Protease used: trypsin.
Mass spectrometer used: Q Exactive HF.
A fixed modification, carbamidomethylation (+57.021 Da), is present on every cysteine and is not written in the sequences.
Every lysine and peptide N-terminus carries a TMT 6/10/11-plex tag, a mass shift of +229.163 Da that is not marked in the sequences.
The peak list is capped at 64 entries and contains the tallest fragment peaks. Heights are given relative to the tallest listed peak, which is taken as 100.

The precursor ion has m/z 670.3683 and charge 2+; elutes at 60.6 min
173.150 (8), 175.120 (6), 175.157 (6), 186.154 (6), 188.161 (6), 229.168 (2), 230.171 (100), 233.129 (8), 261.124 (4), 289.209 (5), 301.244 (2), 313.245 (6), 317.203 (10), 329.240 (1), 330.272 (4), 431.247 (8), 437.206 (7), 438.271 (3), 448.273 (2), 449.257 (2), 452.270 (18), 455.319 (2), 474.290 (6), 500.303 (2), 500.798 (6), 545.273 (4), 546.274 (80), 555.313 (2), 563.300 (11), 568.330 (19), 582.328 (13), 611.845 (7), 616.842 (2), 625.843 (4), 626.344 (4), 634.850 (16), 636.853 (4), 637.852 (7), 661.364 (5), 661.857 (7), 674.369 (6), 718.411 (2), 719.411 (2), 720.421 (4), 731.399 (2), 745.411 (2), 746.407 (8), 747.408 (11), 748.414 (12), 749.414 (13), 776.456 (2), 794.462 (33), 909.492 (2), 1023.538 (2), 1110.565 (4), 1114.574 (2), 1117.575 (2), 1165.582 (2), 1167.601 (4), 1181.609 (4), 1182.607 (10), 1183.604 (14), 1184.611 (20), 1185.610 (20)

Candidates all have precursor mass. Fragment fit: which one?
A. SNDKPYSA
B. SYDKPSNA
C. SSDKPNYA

A

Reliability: firm, 99%
What each peak is:
  230.171 intact tag
  546.274 b3
  794.462 y5
  452.270 b4++
  582.328 b6++
  317.203 b1
  431.247 b2
  661.857 p-NH3++
  437.206 y4
  500.798 b5++
  289.209 a1
  661.364 p-H2O++
  626.344 b7++ iso1
  625.843 b7++
  616.842 b7-H2O++
  1023.538 y7
  776.456 y5-H2O
  909.492 y6